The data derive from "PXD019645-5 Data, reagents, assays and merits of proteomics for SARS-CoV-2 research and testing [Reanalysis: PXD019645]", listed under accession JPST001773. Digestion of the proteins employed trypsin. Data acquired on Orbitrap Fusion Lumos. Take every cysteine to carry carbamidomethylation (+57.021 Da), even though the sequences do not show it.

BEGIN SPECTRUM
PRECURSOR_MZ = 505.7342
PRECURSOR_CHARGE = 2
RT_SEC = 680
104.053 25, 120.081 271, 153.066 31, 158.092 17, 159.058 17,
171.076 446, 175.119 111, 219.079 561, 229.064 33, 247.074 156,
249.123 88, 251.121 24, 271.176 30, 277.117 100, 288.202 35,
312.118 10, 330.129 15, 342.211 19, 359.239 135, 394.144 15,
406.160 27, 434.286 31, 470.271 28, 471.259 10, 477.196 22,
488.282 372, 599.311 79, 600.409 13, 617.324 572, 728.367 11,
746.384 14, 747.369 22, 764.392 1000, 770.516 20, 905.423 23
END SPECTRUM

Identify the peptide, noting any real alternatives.
DMFEEALR
Chance of being right: 99%

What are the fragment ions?
y1 175.119, y2 288.202, y3 359.239, y4 488.282, y5 617.324, y6 764.392, b2 247.074, b3 394.144, y1-NH3 158.092, y2-NH3 271.176, y3-NH3 342.211, y4-H2O 470.271, y4-NH3 471.259, y5-H2O 599.311, y6-H2O 746.384, y6-NH3 747.369, b2-H2O 229.064, a2 219.079, int(FE-CO) 249.123, int(FE) 277.117, int(EEA-H2O) 312.118, int(EEA) 330.129, int(FEE) 406.160, int(FEEA) 477.196, imm M 104.053, imm F 120.081

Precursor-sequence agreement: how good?
The calculated m/z comes out at 505.7342, for an error of 0.0 ppm.

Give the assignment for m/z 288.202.
m/z 288.202 is due to y2, that is, the last 2 residues (LR), charge 1+.

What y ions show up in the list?
y1, y2, y3, y4, y5 and y6.